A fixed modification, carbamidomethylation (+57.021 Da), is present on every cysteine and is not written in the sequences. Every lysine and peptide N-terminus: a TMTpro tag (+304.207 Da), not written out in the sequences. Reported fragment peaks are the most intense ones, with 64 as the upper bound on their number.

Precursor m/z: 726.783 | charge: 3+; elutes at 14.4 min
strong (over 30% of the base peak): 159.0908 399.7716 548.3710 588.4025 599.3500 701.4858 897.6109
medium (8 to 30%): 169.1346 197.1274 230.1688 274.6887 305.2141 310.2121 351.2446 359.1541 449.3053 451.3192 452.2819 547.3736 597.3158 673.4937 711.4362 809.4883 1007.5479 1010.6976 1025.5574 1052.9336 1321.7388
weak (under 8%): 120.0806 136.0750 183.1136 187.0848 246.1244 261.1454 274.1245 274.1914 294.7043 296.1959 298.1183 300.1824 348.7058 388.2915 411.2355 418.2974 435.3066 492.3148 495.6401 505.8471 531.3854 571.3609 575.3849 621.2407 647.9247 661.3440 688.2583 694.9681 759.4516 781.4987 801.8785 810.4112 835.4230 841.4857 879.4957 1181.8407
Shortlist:
1. ILGIPVIVTEQYPK - 0.99
Matched intensity: 50%
Bonds covered: 9 of 13
Measured neutral mass: 2177.327 Da
Order taken from the database: P5-V6, V8-Q11
Annotated peaks: 136.0750 is imm. Y | 169.1346 is PV-CO internal | 197.1274 is PV internal | 274.6887 is y2++ | 305.2141 is tag ion | 310.2121 is IPV internal | 359.1541 is TEQ internal | 418.2974 is b1 | 451.3192 is y1 | 531.3854 is b2 | 548.3710 is y2 | 588.4025 is b3 | 673.4937 is a4 | 701.4858 is b4 | 711.4362 is y3 | 897.6109 is b6 | 1010.6976 is b7

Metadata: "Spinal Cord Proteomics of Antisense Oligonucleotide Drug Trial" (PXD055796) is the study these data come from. Taxonomy: Homo sapiens. Proteolysis was carried out with trypsin. Acquired on Orbitrap Astral with HCD.